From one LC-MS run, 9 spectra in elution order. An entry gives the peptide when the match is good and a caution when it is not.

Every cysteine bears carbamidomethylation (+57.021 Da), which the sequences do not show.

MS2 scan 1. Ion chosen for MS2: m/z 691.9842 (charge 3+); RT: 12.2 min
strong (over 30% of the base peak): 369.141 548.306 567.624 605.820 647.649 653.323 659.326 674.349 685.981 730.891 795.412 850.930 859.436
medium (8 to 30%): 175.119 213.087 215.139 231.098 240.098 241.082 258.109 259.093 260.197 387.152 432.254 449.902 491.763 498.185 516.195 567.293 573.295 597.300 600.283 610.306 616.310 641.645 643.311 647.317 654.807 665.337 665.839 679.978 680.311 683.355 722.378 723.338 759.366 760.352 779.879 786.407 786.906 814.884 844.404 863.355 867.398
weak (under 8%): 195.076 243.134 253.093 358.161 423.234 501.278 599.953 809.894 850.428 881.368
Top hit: EEQELHDIHSTRS[Phospho]KER [50%] or EEQELHDIHS[Phospho]TRSKER [35%] or EEQELHDIHST[Phospho]RSKER [10%]
Same sequence; the site is what is uncertain.
Protein match: Neuronal membrane glycoprotein M6-a (Gpm6a, P35802)
Residues: 258-273
Observed mass: 2072.931 Da
Fragment annotation under the best match: 175.12 y(1); 215.14 EL-CO internal; 231.10 a(2); 240.10 EQ-H2O internal; 241.08 b(2)-H2O; 243.13 EL internal; 253.09 HD internal; 258.11 EQ internal; 259.09 b(2); 369.14 b(3)-H2O; 387.15 b(3); 423.23 y(7)-H3PO4^2; 432.25 y(3); 491.76 y(8)-H3PO4^2; 498.19 b(4)-H2O; 501.28 y(4)-H3PO4; 516.20 b(4); 548.31 y(9)-H3PO4^2; 597.30 y(9)^2; 605.82 y(10)-H3PO4^2; 654.81 y(10)^2; 659.33 parent-H3PO4^3; 674.35 y(11)-H3PO4^2; 685.98 parent-H2O^3; 723.34 y(11)^2; 730.89 y(12)-H3PO4^2; 779.88 y(12)^2; 795.41 y(13)-H3PO4^2; 844.40 y(13)^2; 859.44 y(14)-H3PO4^2; 863.36 b(7)-H2O; 881.37 b(7)

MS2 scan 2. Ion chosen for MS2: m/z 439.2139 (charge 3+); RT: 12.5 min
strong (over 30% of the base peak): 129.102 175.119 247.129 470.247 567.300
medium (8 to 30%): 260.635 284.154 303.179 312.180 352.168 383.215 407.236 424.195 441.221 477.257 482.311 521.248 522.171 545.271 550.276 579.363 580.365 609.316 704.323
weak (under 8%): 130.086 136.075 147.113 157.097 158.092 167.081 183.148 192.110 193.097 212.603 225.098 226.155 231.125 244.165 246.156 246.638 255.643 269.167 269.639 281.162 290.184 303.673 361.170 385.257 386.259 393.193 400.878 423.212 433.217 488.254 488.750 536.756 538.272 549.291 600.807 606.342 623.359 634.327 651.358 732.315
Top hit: QSRS[Phospho]PLPSHAR [80%] or QS[Phospho]RSPLPSHAR [20%]
Same sequence; the site is what is uncertain.
Protein match: Isoform 4 of Myelin basic protein (Mbp, P04370-4)
Residues: 63-73
Observed mass: 1314.620 Da
Fragment annotation under the best match: 158.09 y(1)-NH3; 175.12 y(1); 192.11 y(3)^2; 225.10 SH internal; 246.16 y(2); 269.64 b(5)-H3PO4^2; 284.15 y(5)^2; 383.22 y(3); 441.22 b(4)-H3PO4; 470.25 y(4); 522.17 b(4)-NH3; 538.27 b(5)-H3PO4; 549.29 y(5)-H2O; 550.28 y(5)-NH3; 567.30 y(5); 651.36 b(6)-H3PO4; 732.32 b(6)-NH3

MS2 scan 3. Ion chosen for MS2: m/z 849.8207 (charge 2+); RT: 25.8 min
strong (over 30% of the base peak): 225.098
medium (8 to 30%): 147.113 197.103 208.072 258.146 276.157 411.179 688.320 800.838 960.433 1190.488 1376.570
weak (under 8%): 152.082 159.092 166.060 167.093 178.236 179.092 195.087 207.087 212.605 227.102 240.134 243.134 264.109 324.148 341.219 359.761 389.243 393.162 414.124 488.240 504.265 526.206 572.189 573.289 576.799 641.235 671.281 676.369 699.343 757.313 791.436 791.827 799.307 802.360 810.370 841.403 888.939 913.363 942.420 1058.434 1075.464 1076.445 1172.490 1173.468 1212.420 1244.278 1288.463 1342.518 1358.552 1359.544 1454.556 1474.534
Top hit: SHWDDGTNDS[Phospho]DLEK [99%]
Theoretical neutral mass: 1697.6206 Da
Explained intensity: 71%
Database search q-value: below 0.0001
Protein match: Microtubule-associated protein 1A (Map1a, Q9QYR6)
Residues: 2073-2086
Observed mass: 1697.627 Da
Fragment annotation: 147.11 y(1); 159.09 immonium W; 197.10 a(2); 207.09 b(2)-H2O; 225.10 b(2); 243.13 LE internal; 258.15 y(2)-H2O; 276.16 y(2); 324.15 HW internal; 389.24 y(3); 393.16 b(3)-H2O; 411.18 b(3); 504.27 y(4); 526.21 b(4); 573.29 y(5)-H3PO4; 641.24 b(5); 688.32 y(6)-H3PO4; 757.31 y(13)-H3PO4^2; 799.31 b(7); 800.84 parent-H3PO4^2; 802.36 y(7)-H3PO4; 960.43 y(9)-H3PO4; 1075.46 y(10)-H3PO4; 1190.49 y(11)-H3PO4; 1212.42 b(11)-H3PO4; 1288.46 y(11); 1376.57 y(12)-H3PO4; 1454.56 b(13)-H3PO4; 1474.53 y(12)

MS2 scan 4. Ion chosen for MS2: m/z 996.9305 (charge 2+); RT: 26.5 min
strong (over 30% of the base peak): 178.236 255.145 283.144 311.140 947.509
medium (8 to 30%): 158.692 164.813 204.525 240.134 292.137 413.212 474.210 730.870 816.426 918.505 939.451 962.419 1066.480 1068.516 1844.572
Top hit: FYYSSGSSS[Phospho]PTHAKSAHV [50%] or FYYSS[Phospho]GSSSPTHAKSAHV [10%] or FYYSSGS[Phospho]SSPTHAKSAHV [10%] or FYYS[Phospho]SGSSSPTHAKSAHV [10%]
Same sequence; the site is what is uncertain.
Protein match: Claudin-11 (Cldn11, Q60771)
Residues: 190-207
Observed mass: 1991.846 Da
Fragment annotation under the best match: 255.15 y(2); 283.14 a(2); 311.14 b(2); 413.21 y(4); 474.21 b(3); 947.51 y(9)

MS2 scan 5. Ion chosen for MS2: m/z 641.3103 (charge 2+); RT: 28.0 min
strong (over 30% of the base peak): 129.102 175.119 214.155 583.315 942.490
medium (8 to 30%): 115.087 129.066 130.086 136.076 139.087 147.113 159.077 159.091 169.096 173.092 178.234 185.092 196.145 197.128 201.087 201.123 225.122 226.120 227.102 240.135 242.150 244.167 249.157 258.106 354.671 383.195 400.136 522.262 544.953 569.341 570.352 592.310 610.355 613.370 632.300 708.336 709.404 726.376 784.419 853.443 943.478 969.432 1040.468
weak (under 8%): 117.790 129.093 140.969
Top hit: QIASSSPSLS[Phospho]PK [70%] or QIASSSPS[Phospho]LSPK [30%]
Same sequence; the site is what is uncertain.
Protein match: Protein TANC1 (Tanc1, Q0VGY8)
Residues: 436-447
Observed mass: 1280.606 Da
Fragment annotation under the best match: 129.10 y(1)-H2O; 130.09 y(1)-NH3; 147.11 y(1); 214.16 a(2); 225.12 b(2)-NH3; 242.15 b(2); 244.17 y(2); 354.67 y(6)^2; 383.20 b(4)-NH3; 610.36 y(6)-H3PO4; 632.30 parent-H2O^2; 708.34 y(6); 784.42 y(8)-H3PO4; 853.44 b(9)-H2O; 942.49 y(10)-H3PO4; 969.43 y(9); 1040.47 y(10)

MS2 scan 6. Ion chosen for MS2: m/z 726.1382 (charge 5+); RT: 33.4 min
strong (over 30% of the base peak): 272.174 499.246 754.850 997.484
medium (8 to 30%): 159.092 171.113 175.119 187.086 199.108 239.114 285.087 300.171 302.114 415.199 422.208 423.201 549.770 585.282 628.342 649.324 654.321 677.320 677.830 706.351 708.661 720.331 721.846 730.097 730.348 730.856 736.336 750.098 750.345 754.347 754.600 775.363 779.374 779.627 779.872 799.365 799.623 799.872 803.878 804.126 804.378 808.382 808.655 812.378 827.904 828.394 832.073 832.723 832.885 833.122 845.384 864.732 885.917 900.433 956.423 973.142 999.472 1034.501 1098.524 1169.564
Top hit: IWDPT[Phospho]PSHTPAGAATPGRGDTPGHATPGHGGATSSAR [25%] or IWDPTPSHT[Phospho]PAGAATPGRGDTPGHATPGHGGATSSAR [20%] or IWDPTPS[Phospho]HTPAGAATPGRGDTPGHATPGHGGATSSAR [15%] or IWDPTPSHTPAGAATPGRGDT[Phospho]PGHATPGHGGATSSAR [15%]
Same sequence; the site is what is uncertain.
Observed mass: 3625.655 Da
Fragment annotation under the best match: 159.09 immonium W; 175.12 y(1); 272.17 a(2); 300.17 b(2); 415.20 b(3); 422.21 y(9)^2; 423.20 PSHT internal; 499.25 y(11)^2; 549.77 y(12)^2; 649.32 y(7); 706.35 y(8); 721.85 y(16)-H2O^2; 730.86 y(16)^2; 779.37 b(7)-H3PO4; 900.43 y(10); 997.48 y(11); 1098.52 y(12); 1169.56 y(13)

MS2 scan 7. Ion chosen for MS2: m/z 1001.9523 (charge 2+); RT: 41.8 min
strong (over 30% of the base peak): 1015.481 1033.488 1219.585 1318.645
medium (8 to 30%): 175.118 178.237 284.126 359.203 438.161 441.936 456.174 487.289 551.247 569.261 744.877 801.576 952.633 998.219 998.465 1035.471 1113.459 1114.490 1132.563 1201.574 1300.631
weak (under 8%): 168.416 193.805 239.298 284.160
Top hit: TS[Phospho]SESIVSVPASSTSGSPSR [25%] or TSS[Phospho]ESIVSVPASSTSGSPSR [25%] or TSSES[Phospho]IVSVPASSTSGSPSR [20%] or T[Phospho]SSESIVSVPASSTSGSPSR [15%]
Same sequence; the site is what is uncertain.
Protein match: Actin-binding LIM protein 2 (Ablim2, Q8BL65)
Residues: 278-297
Observed mass: 2001.890 Da
Fragment annotation under the best match: 175.12 y(1); 284.16 SVP internal; 359.20 y(3); 1015.48 y(11)-H2O; 1033.49 y(11); 1132.56 y(12); 1201.57 y(13)-H2O; 1219.59 y(13); 1318.65 y(14)

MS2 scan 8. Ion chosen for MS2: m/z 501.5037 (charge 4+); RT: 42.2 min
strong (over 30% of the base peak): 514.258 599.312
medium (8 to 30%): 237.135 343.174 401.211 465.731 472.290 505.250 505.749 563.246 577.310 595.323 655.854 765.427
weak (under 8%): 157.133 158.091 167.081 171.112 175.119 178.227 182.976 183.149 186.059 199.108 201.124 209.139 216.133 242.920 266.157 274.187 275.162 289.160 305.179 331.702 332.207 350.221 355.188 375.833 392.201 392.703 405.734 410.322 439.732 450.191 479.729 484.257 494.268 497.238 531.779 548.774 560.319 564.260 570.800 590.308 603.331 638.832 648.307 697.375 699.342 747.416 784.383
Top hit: HVLSGTLGIPEHTYRS[Phospho]R [65%] or HVLSGTLGIPEHT[Phospho]YRSR [30%]
Same sequence; the site is what is uncertain.
Protein match: Thy-1 membrane glycoprotein (Thy1, P01831)
Residues: 62-78
Observed mass: 2001.986 Da
Fragment annotation under the best match: 158.09 y(1)-NH3; 171.11 LG internal; 175.12 y(1); 201.12 LS internal; 209.14 a(2); 237.14 b(2); 289.16 b(6)-H2O^2; 332.21 b(3)-H2O; 350.22 b(3); 375.83 y(8)^3; 401.21 y(6)-H3PO4^2; 450.19 y(6)^2; 465.73 y(7)-H3PO4^2; 494.27 b(5); 497.24 parent-NH3^4; 514.26 y(8)-H3PO4^2; 563.25 y(8)^2; 570.80 y(9)-H3PO4^2; 577.31 b(6)-H2O; 595.32 b(6); 599.31 y(10)-H3PO4^2; 648.31 y(10)^2; 655.85 y(11)-H3PO4^2; 747.42 b(8)-H2O; 765.43 b(8)

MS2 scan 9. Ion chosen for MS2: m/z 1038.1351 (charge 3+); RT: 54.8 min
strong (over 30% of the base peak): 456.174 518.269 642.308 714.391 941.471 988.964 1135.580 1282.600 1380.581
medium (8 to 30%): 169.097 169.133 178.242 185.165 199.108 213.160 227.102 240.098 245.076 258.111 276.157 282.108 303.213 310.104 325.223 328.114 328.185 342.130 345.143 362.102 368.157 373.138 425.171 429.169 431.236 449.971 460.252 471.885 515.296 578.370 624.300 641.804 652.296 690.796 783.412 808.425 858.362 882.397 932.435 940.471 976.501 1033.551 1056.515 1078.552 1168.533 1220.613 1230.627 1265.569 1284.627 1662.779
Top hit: [Gln->pyro-Glu]-QSEQPVKPVGPVMDDAAPEDSAS[Phospho]PVSQQR [90%]
Theoretical neutral mass: 3111.3856 Da
Explained intensity: 52%
Observed mass: 3111.383 Da
Fragment annotation: 258.11 DAA internal; 310.10 b(3)-H2O; 325.22 PVK internal; 328.11 b(3); 342.13 PED internal; 345.14 SEQ internal; 362.10 MDD internal; 373.14 DDAA internal; 431.24 y(3); 456.17 b(4); 518.27 y(4); 578.37 PVKPVG internal; 624.30 a(6); 641.80 y(12)-H3PO4^2; 642.31 y(12)-H3PO4^2 isotope; 652.30 b(6); 690.80 y(12)^2; 714.39 y(6); 783.41 y(7)-H3PO4; 941.47 y(9)-H3PO4; 976.50 b(9); 1056.52 y(10)-H3PO4; 1282.60 y(12)-H3PO4; 1380.58 y(12)

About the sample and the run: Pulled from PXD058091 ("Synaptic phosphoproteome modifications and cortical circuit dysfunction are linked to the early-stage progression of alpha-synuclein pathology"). organism=Mus musculus. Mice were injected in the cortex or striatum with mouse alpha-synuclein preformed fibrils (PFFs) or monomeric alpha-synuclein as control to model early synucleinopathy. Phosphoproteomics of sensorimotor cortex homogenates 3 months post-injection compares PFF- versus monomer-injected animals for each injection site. Conditions of this sample: strain: C57; material: sensorimotor cortex homogenate; treatment: monomeric alpha-synuclein (control); time: 3 months post-injection; extract: phosphopeptide enrichment (PolyMAC). Protease used: trypsin. Fragmentation by HCD; spectra measured on Orbitrap Fusion Lumos.